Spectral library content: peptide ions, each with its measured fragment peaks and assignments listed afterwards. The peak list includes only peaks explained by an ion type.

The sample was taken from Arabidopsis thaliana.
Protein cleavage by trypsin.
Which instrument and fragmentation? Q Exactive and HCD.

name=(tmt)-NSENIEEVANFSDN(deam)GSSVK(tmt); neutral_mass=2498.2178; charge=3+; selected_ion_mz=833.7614
peak	Product m/z	I(rel)	assignment
1	120.083	400	immonium F
2	230.175	670	tag ion
3	259.097	310	int(EE)
4	376.282	727	y1
5	560.299	137	b3
6	562.389	350	y3
7	649.419	245	y4
8	674.343	999	b4
9	706.445	572	y5
10	759.427	181	a5
11	787.423	608	b5
12	821.473	409	y6
13	916.473	458	b6
14	936.493	214	y7
15	1023.538	294	y8
16	1045.517	744	b7
17	1144.590	196	b8
18	1145.606	227	b8 M+1
19	1215.642	159	b9
20	1216.644	179	b9 M+1
Confidence in the match: 99%

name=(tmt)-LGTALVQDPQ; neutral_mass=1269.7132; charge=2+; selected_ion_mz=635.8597
peak	Product m/z	I(rel)	assignment
1	147.076	392	y1
2	185.092	52	int(DP-CO)
3	213.086	79	int(DP)
4	227.102	82	y2-NH3
5	230.169	546	tag ion
6	244.097	55	int(QD)
7	244.128	999	y2
8	315.258	66	a1
9	343.254	94	b1
10	359.159	54	y3
11	400.275	53	b2
12	473.328	59	a3
13	501.322	136	b3
14	544.359	72	a4
15	572.359	407	b4
16	657.444	88	a5
17	685.441	534	b5
18	756.511	52	a6
19	784.515	138	b6
20	912.577	83	b7
21	1027.584	159	b8
22	1028.602	89	b8 M+1
Confidence in the match: 99%

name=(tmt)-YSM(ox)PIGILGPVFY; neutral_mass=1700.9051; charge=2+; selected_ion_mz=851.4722
peak	Product m/z	I(rel)	assignment
1	120.083	999	immonium F
2	136.078	247	immonium Y
3	182.085	163	y1
4	230.174	449	tag ion
5	254.155	275	int(GPV)
6	268.171	136	int(PIG)
7	329.155	242	y2
8	393.241	131	b1
9	480.274	105	b2
10	563.310	228	b3-CH4SO
11	627.313	447	b3
12	773.450	259	b5-CH4SO
13	830.468	430	b6-CH4SO
14	837.452	234	b5
15	894.471	653	b6
16	943.568	240	b7-CH4SO
17	1007.562	251	b7
18	1113.664	113	b9-CH4SO
19	1114.684	127	b9-CH4SO M+1
20	1120.658	121	b8
21	1177.675	203	b9
Confidence in the match: 99%

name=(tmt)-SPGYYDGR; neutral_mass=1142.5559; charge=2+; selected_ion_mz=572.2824
peak	Product m/z	I(rel)	assignment
1	112.086	51	immonium R-NH3
2	136.075	235	immonium Y
3	155.081	42	int(PG)
4	157.108	12	y1-H2O
5	158.092	130	y1-NH3
6	175.118	134	y1
7	215.113	91	y2-NH3
8	230.169	327	tag ion
9	232.139	999	y2
10	279.097	20	int(YD)
11	289.206	151	a1
12	317.200	283	b1
13	318.142	59	int(PGY)
14	330.139	44	y3-NH3
15	347.163	17	y3
16	471.273	100	b3
17	481.202	31	int(PGYY)
18	510.229	14	y4
19	563.278	20	prec-H2O++
20	596.231	78	int(PGYYD)
21	606.342	114	a4
22	634.337	193	b4
23	673.287	19	y5
24	730.312	46	y6
25	769.400	34	a5
26	797.405	51	b5
27	810.334	45	y7-NH3
28	827.366	239	y7
29	912.425	241	b6
Confidence in the match: 99%

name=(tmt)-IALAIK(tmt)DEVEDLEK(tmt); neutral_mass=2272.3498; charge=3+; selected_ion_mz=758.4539
peak	Product m/z	I(rel)	assignment
1	230.169	999	tag ion
2	315.258	171	a1
3	343.253	253	b1
4	376.273	311	y1
5	414.292	193	b2
6	505.318	108	y2
7	527.375	120	b3
8	592.394	176	b7++
9	598.411	177	b4
10	618.400	234	y3
11	656.914	157	b8++
12	711.489	64	b5
13	733.429	83	y4
14	752.452	53	prec-H2O+++
15	770.963	69	b10++
16	781.936	49	y9++
17	828.476	232	b11++
18	828.990	210	b11++ M+1
19	862.474	82	y5
20	863.464	56	y5 M+1
21	874.003	78	y11++
22	874.492	61	y11++ M+1
23	930.530	79	y12++
24	931.038	108	y12++ M+1
25	931.553	69	y12++ M+2
26	949.549	59	b13++
27	961.531	90	y6
28	966.059	107	y13++
29	966.554	141	y13++ M+1
30	1090.584	107	y7
31	1205.606	91	y8
Confidence in the match: 99%

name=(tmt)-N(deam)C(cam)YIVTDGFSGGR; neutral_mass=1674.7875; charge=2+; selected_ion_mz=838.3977
peak	Product m/z	I(rel)	assignment
1	112.086	94	immonium R-NH3
2	120.081	191	immonium F
3	136.075	77	immonium Y
4	158.092	159	y1-NH3
5	175.119	209	y1
6	215.113	50	y2-NH3
7	230.169	385	tag ion
8	272.135	117	y3-NH3
9	289.159	59	y3
10	345.195	251	b1
11	346.194	45	b1 M+1
12	359.168	86	y4-NH3
13	477.231	94	a2
14	505.225	237	b2
15	580.281	999	y6
16	640.295	197	a3
17	668.290	315	b3
18	695.312	84	y7
19	753.376	125	a4
20	781.370	434	b4
21	796.361	75	y8
22	829.392	115	prec-H2O++
23	880.442	200	b5
24	895.427	156	y9
25	1008.519	73	y10
26	1096.506	241	b7
27	1153.549	88	b8
28	1154.535	82	y11-NH3
29	1171.564	70	y11
30	1331.615	205	y12
31	1501.663	58	b12
32	1502.654	64	b12 M+1
Confidence in the match: 99%